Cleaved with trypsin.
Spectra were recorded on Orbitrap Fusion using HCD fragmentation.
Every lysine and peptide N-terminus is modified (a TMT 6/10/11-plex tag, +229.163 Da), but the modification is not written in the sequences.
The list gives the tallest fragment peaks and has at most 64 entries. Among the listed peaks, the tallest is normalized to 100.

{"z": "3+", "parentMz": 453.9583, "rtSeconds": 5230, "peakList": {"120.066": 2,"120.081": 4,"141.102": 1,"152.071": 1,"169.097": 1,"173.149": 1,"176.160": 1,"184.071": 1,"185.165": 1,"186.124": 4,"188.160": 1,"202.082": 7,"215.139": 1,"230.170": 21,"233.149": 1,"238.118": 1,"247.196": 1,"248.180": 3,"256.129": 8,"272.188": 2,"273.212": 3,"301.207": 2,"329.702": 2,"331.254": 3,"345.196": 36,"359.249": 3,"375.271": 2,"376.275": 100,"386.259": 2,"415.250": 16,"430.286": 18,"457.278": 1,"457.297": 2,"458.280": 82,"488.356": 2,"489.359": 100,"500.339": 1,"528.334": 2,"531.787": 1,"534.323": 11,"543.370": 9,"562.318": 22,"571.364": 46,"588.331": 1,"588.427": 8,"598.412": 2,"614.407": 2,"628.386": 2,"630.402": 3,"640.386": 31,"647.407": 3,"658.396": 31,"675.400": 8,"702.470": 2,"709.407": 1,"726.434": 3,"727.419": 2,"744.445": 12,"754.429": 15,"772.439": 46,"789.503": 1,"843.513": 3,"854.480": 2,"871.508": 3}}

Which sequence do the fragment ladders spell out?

The neutral mass calculated from the precursor m/z 453.9583 and charge 3+ is 1358.853 Da.

y ions: C-terminus first, starting mass water plus a proton (19.018):
y1 376.275: +357.257 = K(+229.16)
y2 489.359: +113.084 = L/I
y3 588.427: +99.068 = V
y4 702.470: +114.043 = N
y5 789.503: +87.033 = S
Subtract the last y ion from the whole peptide (MH+): 570.36 = residues not identified by this step

b ions, from the N-terminus, starting at a proton (1.007):
b1 345.196: +344.189 = D with the terminal +229.16
b2 458.280: +113.084 = L/I
b3 571.364: +113.084 = L/I
b4 658.396: +87.032 = S
b5 772.439: +114.043 = N
b6 871.508: +99.069 = V
From: last b ion; to: whole peptide (MH+ - H2O); difference: 470.34 = a gap that may be K(+229.16) + L/I (this step gives no order)

matched_peptide = DLISNVLK; calculated_mass = 1358.854 Da. The steps do not tell L from I, so the letters chosen there are not shown by the ladders.

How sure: very strong, 99%
Ion assignments: 376.275: y1, 489.359: y2, 588.427: y3, 702.470: y4, 789.503: y5, 345.196: b1, 458.280: b2, 571.364: b3, 658.396: b4, 772.439: b5, 871.508: b6, 359.249: y1-NH3, 640.386: b4-H2O, 754.429: b5-H2O, 854.480: b6-NH3, 430.286: a2, 543.370: a3, 630.402: a4, 744.445: a5, 843.513: a6, 184.071: internal SN-H2O, 202.082: internal SN, 230.170: tag ion